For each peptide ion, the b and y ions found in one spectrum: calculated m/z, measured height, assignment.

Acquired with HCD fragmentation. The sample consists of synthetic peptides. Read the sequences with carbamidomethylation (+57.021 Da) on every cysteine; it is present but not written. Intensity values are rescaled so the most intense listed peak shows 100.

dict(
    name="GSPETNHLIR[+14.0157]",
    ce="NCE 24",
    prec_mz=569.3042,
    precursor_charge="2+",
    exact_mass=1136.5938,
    msms=[(145.06,1,"b2"),(189.13,3,"y1"),(302.22,2,"y2"),(371.16,1,"b4"),(384.23,2,"y6^2"),(415.30,2,"y3"),(497.28,100,"y8^2"),(540.79,4,"y9^2"),(552.36,2,"y4"),(666.40,3,"y5"),(767.45,6,"y6"),(836.39,2,"b8"),(896.49,3,"y7"),(949.47,2,"b9"),(993.55,4,"y8")]
)

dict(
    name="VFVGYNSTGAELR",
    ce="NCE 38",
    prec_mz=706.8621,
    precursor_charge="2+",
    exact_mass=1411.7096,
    msms=[(175.12,25,"y1"),(247.14,100,"b2"),(288.20,39,"y2"),(346.21,3,"b3"),(403.23,4,"b4"),(417.25,4,"y3"),(488.28,5,"y4"),(545.30,22,"y5"),(646.35,22,"y6"),(733.38,33,"y7"),(847.43,47,"y8"),(1010.49,19,"y9"),(1067.51,88,"y10"),(1166.58,36,"y11"),(1313.65,3,"y12")]
)

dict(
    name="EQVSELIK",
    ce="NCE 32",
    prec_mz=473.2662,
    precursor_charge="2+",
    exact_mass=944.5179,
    msms=[(147.11,32,"y1"),(258.11,14,"b2"),(260.20,30,"y2"),(344.72,2,"y6^2"),(373.28,21,"y3"),(502.32,15,"y4"),(589.36,100,"y5"),(688.42,59,"y6"),(816.48,1,"y7")]
)

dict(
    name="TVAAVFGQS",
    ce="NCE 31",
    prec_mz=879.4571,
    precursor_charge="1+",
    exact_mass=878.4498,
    msms=[(201.12,18,"b2"),(234.11,10,"y2"),(272.16,47,"b3"),(291.13,7,"y3"),(343.20,100,"b4"),(438.20,20,"y4"),(442.27,30,"b5"),(537.27,5,"y5"),(589.33,6,"b6"),(608.30,2,"y6"),(646.36,2,"b7"),(679.34,2,"y7"),(774.41,1,"b8")]
)

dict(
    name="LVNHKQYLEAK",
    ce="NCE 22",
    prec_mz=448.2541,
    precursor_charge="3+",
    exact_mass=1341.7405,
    msms=[(147.11,6,"y1"),(213.16,15,"b2"),(218.15,29,"y2"),(296.68,1,"b5^2"),(327.20,1,"b3"),(347.19,3,"y3"),(360.71,7,"b6^2"),(376.20,3,"y6^2"),(440.25,5,"y7^2"),(460.28,5,"y4"),(464.26,2,"b4"),(498.78,5,"b8^2"),(508.78,9,"y8^2"),(563.31,31,"b9^2"),(565.80,100,"y9^2"),(592.36,5,"b5"),(598.82,8,"b10^2"),(615.34,47,"y10^2"),(623.34,9,"y5"),(751.40,4,"y6"),(879.49,2,"y7")]
)

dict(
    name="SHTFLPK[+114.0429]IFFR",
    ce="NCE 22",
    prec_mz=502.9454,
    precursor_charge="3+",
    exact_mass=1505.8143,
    msms=[(175.12,5,"y1"),(225.10,10,"b2"),(291.67,3,"y4^2"),(322.19,13,"y2"),(326.15,3,"b3"),(342.18,2,"b6^2"),(461.27,100,"y6^2"),(463.25,18,"b7^2"),(469.26,50,"y3"),(473.21,14,"b4"),(517.81,5,"y7^2"),(519.79,9,"b8^2"),(582.34,56,"y4"),(586.30,66,"b5"),(591.35,1,"y8^2"),(593.32,5,"b9^2"),(641.87,6,"y9^2"),(666.86,2,"b10^2"),(683.35,3,"b6"),(824.48,6,"y5"),(921.53,11,"y6"),(925.49,4,"b7")]
)

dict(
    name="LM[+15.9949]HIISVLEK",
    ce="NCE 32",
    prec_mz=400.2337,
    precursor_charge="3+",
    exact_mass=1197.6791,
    msms=[(147.11,45,"y1"),(195.12,2,"y3^2"),(199.60,2,"b3^2"),(256.14,3,"b4^2"),(261.13,6,"b2"),(276.16,39,"y2"),(389.24,58,"y3"),(398.19,100,"b3"),(469.79,6,"y8^2"),(488.31,19,"y4"),(511.27,43,"b4"),(543.30,2,"y9^2"),(575.34,64,"y5"),(624.35,5,"b5"),(688.42,16,"y6"),(711.39,3,"b6"),(801.51,10,"y7"),(810.45,3,"b7")]
)

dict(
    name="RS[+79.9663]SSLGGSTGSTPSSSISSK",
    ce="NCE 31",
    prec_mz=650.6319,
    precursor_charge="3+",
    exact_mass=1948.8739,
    msms=[(147.11,6,"y1"),(234.14,4,"y2"),(321.18,9,"y3"),(324.11,1,"b2"),(334.64,2,"b6^2"),(363.15,2,"b7^2"),(396.71,37,"y8^2"),(406.67,3,"b8^2"),(434.26,3,"y4"),(447.23,6,"y9^2"),(485.70,1,"b10^2"),(498.17,3,"b4"),(521.29,4,"y5"),(579.74,1,"b12^2"),(608.33,8,"y6"),(611.25,7,"b5"),(641.81,4,"y14^2"),(668.28,7,"b6"),(695.36,15,"y7"),(725.30,20,"b7"),(792.41,100,"y8"),(812.33,9,"b8"),(893.46,12,"y9"),(913.38,2,"b9"),(970.40,6,"b10"),(980.49,9,"y10"),(1037.51,15,"y11"),(1057.43,8,"b11"),(1138.56,2,"y12")]
)